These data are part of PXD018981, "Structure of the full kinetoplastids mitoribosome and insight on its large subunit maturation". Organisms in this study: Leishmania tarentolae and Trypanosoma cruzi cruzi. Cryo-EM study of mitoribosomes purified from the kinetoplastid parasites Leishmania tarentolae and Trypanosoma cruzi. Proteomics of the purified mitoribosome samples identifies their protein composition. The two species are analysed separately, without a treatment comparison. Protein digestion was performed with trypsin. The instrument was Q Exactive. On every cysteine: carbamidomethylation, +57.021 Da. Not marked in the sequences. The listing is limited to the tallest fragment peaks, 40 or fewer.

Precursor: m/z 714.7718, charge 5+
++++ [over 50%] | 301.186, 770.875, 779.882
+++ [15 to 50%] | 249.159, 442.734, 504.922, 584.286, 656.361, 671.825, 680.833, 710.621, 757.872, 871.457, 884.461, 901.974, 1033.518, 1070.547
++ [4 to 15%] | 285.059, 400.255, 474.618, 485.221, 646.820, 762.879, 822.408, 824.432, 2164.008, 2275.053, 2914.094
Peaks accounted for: 301.186 = y3 +PGK; 400.255 = y4 +V; 656.361 = y6 +QQ; 884.461 = y8 +PM; 442.734 = y8++; 1070.547 = y9 +W; 1033.518 = b8; 680.833 = b11++ +PTE; 779.882 = b13++ +PT; 671.825 = b11-H2O++; 770.875 = b13-H2O++; 249.159 = a2; 584.286 = int(PMQQV)
Proposed sequence: YLDKQFTHPTEPTPIYNVNKLWPMQQVPGK
ID confidence: highly likely
Elemental formula: C166H249N41O45S | Calculated mass: 3568.8177 Da | Intensity explained: 68% | Bond coverage: 8 of 29 | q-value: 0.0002 | Neutral mass: 3568.823 Da